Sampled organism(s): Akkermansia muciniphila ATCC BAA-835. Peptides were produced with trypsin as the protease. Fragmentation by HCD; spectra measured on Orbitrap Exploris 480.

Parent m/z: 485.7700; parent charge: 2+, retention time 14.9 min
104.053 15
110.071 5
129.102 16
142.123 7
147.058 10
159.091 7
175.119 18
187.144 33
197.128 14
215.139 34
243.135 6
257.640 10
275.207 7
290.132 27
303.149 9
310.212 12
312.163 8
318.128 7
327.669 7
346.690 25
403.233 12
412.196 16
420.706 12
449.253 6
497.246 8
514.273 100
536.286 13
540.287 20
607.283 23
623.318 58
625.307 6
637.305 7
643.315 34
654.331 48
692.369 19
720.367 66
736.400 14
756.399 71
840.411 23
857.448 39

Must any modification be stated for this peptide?
None.

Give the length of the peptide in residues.
8 residues long.

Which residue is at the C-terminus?
Arginine, i.e. R.

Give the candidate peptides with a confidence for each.
ITLEPQNR - 0.99

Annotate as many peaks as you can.
y1+	175.119
y4+	514.273
y4++	257.640
y5+	643.315
y6+	756.399
y7+	857.448
b2+	215.139
y4-NH3+	497.246
y5-H2O+	625.307
b2-H2O+	197.128
b3-H2O+	310.212
a2+	187.144
internal-LE	243.135
Probably mixed in: MWNHLDR, 2+, precursor 486.23. Ions: b2+ 318.128, y3+ 403.233, y4+ 540.287, y5+ 654.331, y6+ 840.411